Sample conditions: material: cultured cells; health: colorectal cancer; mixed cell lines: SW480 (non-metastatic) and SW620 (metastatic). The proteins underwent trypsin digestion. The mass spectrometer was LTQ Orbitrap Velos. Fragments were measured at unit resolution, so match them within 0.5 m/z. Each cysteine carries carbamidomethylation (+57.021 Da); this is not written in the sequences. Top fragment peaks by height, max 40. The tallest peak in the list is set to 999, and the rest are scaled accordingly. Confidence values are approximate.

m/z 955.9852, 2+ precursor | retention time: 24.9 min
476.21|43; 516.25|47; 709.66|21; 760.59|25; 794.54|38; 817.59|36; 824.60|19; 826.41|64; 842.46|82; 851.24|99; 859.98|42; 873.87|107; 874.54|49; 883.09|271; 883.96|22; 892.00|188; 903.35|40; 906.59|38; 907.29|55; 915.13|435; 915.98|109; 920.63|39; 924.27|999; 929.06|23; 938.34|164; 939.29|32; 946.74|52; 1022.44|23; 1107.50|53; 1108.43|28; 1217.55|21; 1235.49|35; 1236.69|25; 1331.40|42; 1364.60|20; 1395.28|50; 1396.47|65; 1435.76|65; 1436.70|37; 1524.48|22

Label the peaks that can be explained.
516.25 [y4+]; 760.59 [y6+ +ED]; 1107.50 [y9+ +FAE]; 1235.49 [y10+ +K]; 1364.60 [y11+ +E]; 1435.76 [y12+ +A]; 1022.44 [b9+]; 1217.55 [y10-H2O+]; 1108.43 [y9+ isotope]; 1236.69 [y10+ isotope]; 1436.70 [y12+ isotope]

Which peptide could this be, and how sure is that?
M(ox)VNDAEKFAEEDKKLK
Estimated confidence: high, 99%
Not ruled out: nothing close

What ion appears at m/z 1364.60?
That's y11+ at m/z 1364.60, in other words the last 11 residues (EKFAEEDKKLK), charge 1+.

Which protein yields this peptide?
Endoplasmic reticulum chaperone BiP (HSPA5, P11021), residues 541 to 556.